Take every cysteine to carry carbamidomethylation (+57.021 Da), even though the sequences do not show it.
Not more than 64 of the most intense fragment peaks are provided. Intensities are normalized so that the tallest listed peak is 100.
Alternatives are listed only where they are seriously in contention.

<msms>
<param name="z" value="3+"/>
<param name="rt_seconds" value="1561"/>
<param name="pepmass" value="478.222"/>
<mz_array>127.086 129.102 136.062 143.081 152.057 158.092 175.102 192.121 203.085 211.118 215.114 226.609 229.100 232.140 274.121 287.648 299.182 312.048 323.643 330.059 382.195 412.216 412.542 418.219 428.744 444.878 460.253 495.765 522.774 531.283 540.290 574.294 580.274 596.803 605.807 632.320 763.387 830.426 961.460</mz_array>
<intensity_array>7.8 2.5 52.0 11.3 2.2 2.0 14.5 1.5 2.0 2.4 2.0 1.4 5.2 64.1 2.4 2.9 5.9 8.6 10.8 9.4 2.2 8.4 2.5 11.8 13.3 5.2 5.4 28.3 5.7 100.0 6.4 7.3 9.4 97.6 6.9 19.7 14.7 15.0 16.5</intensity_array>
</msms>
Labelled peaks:
232.140: y2
460.253: y4
580.274: y10²⁺
143.081: b2
274.121: b3
158.092: y1-NH3
215.114: y2-NH3
763.387: y7-H3PO4
382.195: y7-H3PO4²⁺
495.765: y9-H3PO4²⁺
531.283: y10-H3PO4²⁺
596.803: y11-H3PO4²⁺
632.320: y12-H3PO4²⁺
203.085: int(AM)
299.182: int(AAR)
Top candidate: AAMAARPHS(ph)IDGR, 99%
Mods: phosphorylation on S9; Monoisotopic mass: 1431.6442 Da; Intensity explained: 62%; Bonds covered: 4 of 12; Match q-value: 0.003; Source protein: Heterogeneous nuclear ribonucleoproteins A2/B1 (HNRNPA2B1, P22626); Residues: 77-89; Precursor neutral mass: 1431.644 Da; Specificity: one end was not made by the enzyme

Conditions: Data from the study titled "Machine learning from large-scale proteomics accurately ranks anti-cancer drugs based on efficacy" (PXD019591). Sample species: Homo sapiens. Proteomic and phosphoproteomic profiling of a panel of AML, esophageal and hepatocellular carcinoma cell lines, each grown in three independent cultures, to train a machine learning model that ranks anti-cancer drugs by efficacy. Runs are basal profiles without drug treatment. Conditions of this sample: material: cancer cell line. The digesting enzyme was trypsin. Spectra from Q Exactive Plus.